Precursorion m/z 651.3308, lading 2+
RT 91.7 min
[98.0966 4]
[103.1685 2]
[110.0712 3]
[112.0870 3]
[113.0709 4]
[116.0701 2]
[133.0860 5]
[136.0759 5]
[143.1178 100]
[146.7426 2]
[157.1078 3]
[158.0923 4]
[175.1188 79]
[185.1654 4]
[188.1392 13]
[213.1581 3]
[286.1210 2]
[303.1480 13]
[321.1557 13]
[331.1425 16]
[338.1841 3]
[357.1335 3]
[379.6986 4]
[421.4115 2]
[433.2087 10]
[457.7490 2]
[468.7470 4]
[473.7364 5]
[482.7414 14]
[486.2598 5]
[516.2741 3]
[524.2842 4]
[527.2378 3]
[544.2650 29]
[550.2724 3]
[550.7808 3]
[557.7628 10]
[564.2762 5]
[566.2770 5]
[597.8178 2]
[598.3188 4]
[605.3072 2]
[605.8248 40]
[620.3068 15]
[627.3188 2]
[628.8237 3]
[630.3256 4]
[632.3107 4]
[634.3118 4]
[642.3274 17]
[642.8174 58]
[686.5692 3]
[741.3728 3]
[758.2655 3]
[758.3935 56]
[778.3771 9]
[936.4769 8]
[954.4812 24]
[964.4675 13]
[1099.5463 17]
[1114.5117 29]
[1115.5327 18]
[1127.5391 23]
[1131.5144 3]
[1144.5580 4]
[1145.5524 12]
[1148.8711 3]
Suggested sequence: [Carbamidomethyl]-IC[Carbamidomethyl]GRPHSVYR - leaning, 80%; something unlisted - doubtful, 20%
Peak assignments:
110.07  Imm-H
112.09  Imm-R-NH3
136.08  Imm-Y
143.12  a1
157.11  y1-H2O
158.09  y1-NH3
175.12  y1
303.15  a2
321.16  y2-NH3
331.14  b2
338.18  y2
379.70  y6 2+
433.21  b7 2+
457.75  y7 2+
473.74  b8-H2O 2+
482.74  b8 2+
486.26  y8 2+
516.27  a4
524.28  y4
527.24  b4-NH3
544.27  b4
557.76  y9-NH3 2+
564.28  b9 2+
566.28  y9 2+
642.33  p-H2O 2+
642.82  p-NH3 2+
741.37  y6-NH3
758.39  y6
778.38  b6
936.48  a8
954.48  y8-NH3
964.47  b8
1099.55  a9
1114.51  y9-NH3
1127.54  b9

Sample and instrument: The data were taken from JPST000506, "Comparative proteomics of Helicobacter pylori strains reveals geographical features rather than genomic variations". Recorded for this sample: organism: Helicobacter pylori. The enzyme used for digestion was trypsin.